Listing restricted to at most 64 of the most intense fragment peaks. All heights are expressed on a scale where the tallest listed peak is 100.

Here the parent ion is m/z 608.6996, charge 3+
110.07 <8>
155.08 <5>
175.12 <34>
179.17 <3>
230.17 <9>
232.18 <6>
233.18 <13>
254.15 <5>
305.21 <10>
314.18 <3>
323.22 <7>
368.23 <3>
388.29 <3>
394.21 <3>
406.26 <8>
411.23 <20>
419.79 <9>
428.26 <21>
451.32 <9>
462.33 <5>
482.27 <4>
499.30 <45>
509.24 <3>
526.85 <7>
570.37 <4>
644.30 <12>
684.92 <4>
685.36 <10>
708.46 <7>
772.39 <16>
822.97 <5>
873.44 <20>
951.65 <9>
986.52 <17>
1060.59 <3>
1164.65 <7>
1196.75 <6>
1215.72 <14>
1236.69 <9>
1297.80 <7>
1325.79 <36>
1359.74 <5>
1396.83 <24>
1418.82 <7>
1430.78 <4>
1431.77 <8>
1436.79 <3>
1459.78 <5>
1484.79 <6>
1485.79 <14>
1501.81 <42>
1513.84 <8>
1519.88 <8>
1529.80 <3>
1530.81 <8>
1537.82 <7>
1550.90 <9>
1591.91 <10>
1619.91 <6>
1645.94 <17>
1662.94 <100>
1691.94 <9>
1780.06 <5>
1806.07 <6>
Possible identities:
1. (+304.21)-TK(+304.21)LTSGEAPGVR: 99%
PTMs: a TMTpro tag on the N-terminus and a TMTpro tag on K2
Elemental formula: C67[13C]14H140N18[15N]4O24
Calculated mass: 1823.0762 Da
Error: +0.4 ppm
Explained intensity: 45%
Bond coverage: 10 of 11
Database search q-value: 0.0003
Protein: Titin (Ttn, A2ASS6)
Species: Mus musculus
Observed mass: 1823.077 Da
Order not shown by the fragments: P9-G10
Fragment matches:
155.08: int PG
175.12: y_1
254.15: int PGV
305.21: cleaved tag
314.18: y_3-NH3
406.26: b_1
411.23: y_4-NH3
419.79: b_2++
428.26: y_4
482.27: y_5-NH3
499.30: y_5
526.85: b_4++
570.37: b_5++
685.36: y_7
772.39: y_8
873.44: y_9
951.65: b_3
986.52: y_10
1196.75: b_6
1297.80: a_7
1325.79: b_7
1396.83: b_8
1418.82: y_11
1550.90: b_10

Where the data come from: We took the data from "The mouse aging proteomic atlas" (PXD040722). Sample origin: Mus musculus. The sample: strain: C57BL/6J; genotype: wild type; mixed in run: ages 6, 15, 24 and 30 months. Protease for the digest: trypsin. Instrument: Orbitrap Fusion Lumos.